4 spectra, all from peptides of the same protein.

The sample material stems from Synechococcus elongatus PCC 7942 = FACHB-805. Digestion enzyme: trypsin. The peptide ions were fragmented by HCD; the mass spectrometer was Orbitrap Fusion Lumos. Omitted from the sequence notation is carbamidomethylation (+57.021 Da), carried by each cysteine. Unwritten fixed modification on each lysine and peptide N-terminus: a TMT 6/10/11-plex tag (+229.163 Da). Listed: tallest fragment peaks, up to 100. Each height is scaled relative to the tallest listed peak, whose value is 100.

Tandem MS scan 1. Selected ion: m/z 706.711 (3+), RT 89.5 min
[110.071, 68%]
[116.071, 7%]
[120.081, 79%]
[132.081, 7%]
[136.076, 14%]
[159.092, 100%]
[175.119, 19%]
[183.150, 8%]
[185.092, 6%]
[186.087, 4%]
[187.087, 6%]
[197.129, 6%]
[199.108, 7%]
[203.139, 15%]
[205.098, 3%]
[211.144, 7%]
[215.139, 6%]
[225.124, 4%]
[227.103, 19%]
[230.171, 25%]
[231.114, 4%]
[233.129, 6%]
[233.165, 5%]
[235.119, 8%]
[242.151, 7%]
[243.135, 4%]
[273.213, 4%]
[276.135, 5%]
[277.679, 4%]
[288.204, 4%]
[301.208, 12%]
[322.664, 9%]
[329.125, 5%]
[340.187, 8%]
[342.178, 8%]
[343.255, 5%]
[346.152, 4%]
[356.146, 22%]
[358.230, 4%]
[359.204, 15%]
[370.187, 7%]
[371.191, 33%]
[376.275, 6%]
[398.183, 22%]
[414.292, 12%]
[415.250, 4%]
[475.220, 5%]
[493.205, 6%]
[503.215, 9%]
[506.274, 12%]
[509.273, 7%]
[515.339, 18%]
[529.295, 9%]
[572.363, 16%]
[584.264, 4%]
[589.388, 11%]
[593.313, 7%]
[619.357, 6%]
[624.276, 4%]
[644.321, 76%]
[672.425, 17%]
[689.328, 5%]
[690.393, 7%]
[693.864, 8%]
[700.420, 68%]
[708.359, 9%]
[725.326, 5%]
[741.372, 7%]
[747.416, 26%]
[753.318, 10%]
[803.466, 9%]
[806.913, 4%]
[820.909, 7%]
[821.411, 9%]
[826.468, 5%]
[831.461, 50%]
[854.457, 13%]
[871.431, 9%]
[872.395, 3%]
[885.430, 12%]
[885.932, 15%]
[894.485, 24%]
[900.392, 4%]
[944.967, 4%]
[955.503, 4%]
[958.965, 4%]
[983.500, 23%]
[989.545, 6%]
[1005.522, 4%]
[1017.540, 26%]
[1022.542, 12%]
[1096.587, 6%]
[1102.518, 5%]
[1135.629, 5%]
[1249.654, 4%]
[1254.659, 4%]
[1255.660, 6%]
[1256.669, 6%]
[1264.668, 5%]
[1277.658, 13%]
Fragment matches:
120.081 → Imm-F
175.119 → y1
230.171 → intact tag
242.151 → internal GAI
276.135 → internal FGA
340.187 → internal PLE
342.178 → y3-NH3
358.230 → b2
359.204 → y3
371.191 → internal EIQ
415.250 → b3
506.274 → y4
529.295 → b4
619.357 → y5
644.321 → b5
690.393 → y6
741.372 → b6
747.416 → y7
826.468 → a7
854.457 → b7
894.485 → y8
955.503 → a8
983.500 → b8
1005.522 → y9-NH3
1022.542 → y9
1096.587 → b9
1135.629 → y10
1264.668 → y11
Proposed sequence: GAGNDPLEIQFGAIFPSR
Match confidence: 99%
Alternatives: n/a

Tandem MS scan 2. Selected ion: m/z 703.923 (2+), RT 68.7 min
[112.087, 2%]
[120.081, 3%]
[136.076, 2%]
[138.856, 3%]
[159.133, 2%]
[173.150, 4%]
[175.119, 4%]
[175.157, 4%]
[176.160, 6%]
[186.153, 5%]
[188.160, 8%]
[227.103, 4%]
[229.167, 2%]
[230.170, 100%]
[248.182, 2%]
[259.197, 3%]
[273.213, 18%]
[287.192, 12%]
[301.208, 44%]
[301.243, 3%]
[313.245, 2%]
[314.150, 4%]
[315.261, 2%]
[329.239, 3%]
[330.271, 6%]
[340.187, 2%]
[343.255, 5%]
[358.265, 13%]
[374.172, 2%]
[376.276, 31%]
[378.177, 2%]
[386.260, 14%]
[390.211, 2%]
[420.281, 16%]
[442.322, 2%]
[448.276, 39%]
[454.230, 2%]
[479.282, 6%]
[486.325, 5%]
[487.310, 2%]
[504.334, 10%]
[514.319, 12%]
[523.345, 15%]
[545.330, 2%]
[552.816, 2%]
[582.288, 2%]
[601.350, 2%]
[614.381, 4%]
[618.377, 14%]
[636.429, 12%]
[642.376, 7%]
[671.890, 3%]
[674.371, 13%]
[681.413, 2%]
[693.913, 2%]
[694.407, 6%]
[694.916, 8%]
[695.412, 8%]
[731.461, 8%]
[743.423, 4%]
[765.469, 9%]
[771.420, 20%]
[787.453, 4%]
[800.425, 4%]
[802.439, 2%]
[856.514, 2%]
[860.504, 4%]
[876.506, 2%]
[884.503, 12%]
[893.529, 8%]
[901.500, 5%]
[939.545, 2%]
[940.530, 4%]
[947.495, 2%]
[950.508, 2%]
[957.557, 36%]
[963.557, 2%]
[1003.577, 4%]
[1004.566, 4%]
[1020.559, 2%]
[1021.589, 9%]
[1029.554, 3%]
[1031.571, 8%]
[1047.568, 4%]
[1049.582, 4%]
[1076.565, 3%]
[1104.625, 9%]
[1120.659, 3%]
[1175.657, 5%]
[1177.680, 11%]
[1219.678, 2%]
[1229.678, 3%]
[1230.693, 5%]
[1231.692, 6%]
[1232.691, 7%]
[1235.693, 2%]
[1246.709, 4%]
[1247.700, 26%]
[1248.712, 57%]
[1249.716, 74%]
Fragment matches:
120.081 → Imm-F
230.170 → intact tag
259.197 → a1
287.192 → b1
358.265 → a2
376.276 → y1
386.260 → b2
486.325 → a3
514.319 → b3
523.345 → y2
614.381 → a4
636.429 → y3
642.376 → b4
694.916 → parent-H2O++
695.412 → parent-NH3++
743.423 → a5
765.469 → y4
771.420 → b5
856.514 → a6
876.506 → y5-NH3
884.503 → b6
893.529 → y5
1003.577 → y6-H2O
1004.566 → y6-NH3
1021.589 → y6
1031.571 → b7
1120.659 → y7
Proposed sequence: GVQQELFK
Match confidence: 99%
Alternatives: n/a

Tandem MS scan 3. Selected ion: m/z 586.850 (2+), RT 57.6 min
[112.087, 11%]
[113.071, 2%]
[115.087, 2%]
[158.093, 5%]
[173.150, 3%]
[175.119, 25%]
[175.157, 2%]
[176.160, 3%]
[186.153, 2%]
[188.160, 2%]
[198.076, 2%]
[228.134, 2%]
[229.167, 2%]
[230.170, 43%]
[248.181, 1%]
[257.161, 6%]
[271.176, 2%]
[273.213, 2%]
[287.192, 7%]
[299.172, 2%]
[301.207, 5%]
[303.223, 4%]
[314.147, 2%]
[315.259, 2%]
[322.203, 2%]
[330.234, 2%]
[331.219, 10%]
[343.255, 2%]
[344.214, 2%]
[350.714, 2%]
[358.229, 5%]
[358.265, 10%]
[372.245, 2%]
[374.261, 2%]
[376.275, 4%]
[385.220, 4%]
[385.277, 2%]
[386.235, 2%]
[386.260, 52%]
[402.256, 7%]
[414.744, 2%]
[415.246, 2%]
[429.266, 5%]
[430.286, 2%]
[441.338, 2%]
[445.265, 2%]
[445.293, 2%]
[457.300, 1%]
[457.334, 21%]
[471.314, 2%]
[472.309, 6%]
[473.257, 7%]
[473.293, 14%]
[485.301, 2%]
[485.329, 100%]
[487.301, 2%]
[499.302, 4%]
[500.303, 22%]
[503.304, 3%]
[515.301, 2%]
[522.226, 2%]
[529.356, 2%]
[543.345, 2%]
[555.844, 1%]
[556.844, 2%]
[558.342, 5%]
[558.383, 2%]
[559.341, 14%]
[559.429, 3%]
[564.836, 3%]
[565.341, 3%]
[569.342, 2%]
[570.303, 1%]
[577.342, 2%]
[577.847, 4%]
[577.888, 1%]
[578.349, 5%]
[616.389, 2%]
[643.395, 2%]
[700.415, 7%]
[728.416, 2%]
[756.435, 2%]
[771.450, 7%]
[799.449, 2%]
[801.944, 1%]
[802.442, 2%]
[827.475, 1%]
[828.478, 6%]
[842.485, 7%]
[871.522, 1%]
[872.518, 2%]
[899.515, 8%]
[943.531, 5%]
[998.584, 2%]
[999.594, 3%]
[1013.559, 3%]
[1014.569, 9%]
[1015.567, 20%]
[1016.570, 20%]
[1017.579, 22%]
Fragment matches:
112.087 → Imm-R-NH3
158.093 → y1-NH3
175.119 → y1
228.134 → internal LGG
230.170 → intact tag
257.161 → y2-NH3
299.172 → internal ALGG
303.223 → a1
331.219 → b1
374.261 → a2
385.220 → y4-NH3
402.256 → b2
445.293 → a3
473.293 → b3
570.303 → y7-NH3
577.847 → parent-H2O++
578.349 → parent-H2O++ isotope
643.395 → b5
700.415 → b6
771.450 → b7
828.478 → b8
842.485 → y10
871.522 → a9
872.518 → a9 isotope
899.515 → b9
998.584 → b10
999.594 → b10 isotope
Proposed sequence: TAALGGAGAVR
Match confidence: 99%
Alternatives: n/a

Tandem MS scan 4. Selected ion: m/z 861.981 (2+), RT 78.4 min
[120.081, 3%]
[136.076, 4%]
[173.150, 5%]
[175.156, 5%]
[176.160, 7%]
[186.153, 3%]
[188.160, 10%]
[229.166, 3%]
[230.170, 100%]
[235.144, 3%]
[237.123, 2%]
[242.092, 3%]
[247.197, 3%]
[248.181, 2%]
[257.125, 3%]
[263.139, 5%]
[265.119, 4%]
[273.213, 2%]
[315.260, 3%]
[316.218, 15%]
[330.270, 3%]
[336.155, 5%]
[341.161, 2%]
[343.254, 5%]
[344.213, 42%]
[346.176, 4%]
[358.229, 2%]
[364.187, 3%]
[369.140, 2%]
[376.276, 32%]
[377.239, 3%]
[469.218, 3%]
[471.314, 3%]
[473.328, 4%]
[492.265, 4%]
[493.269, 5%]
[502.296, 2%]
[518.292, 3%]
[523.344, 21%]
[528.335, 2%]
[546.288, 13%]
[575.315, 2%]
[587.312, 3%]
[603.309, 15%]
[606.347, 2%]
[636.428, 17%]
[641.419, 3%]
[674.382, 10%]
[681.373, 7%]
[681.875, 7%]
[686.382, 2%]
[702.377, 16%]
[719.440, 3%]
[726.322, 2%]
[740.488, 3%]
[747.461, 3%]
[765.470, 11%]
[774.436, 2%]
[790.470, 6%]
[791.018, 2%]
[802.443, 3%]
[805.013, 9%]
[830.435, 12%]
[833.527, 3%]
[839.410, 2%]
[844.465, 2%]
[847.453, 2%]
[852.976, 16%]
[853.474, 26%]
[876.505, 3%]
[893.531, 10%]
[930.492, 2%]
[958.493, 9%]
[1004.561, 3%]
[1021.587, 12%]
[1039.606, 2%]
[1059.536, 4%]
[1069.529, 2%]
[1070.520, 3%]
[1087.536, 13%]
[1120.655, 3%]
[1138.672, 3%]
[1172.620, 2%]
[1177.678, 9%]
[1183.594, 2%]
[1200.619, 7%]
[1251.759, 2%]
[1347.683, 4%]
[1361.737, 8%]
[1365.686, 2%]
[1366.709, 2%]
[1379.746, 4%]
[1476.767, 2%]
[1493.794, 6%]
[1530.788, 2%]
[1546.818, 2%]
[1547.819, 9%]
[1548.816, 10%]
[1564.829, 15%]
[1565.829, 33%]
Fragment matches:
120.081 → Imm-F
230.170 → intact tag
257.125 → internal QQ
316.218 → a1
344.213 → b1
376.276 → y1
502.296 → y6-H2O++
518.292 → a2
523.344 → y2
546.288 → b2
575.315 → a3
603.309 → b3
636.428 → y3
674.382 → a4
681.373 → y9-H2O++
681.875 → y9-H2O++ isotope
702.377 → b4
747.461 → y4-H2O
765.470 → y4
802.443 → a5
830.435 → b5
852.976 → parent-H2O++
853.474 → parent-NH3++
876.505 → y5-NH3
893.531 → y5
930.492 → a6
958.493 → b6
1004.561 → y6-NH3
1021.587 → y6
1059.536 → a7
1069.529 → b7-H2O
1070.520 → b7-NH3
1087.536 → b7
1120.655 → y7
1172.620 → a8
1177.678 → y8
1183.594 → b8-NH3
1200.619 → b8
1347.683 → b9
1361.737 → y9-H2O
1379.746 → y9
Proposed sequence: NW(ox)GVQQELFK
Match confidence: 90%
Alternatives: n/a

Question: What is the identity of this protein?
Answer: Phycobiliprotein ApcE (apcE, P28035, Synechococcus sp.).

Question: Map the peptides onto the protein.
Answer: TAALGGAGAVR (127-137), NWGVQQELFK (416-425), GVQQELFK (418-425), GAGNDPLEIQFGAIFPSR (454-471).

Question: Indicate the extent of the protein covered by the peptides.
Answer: Sequence coverage is 6% (39 of 705 residues).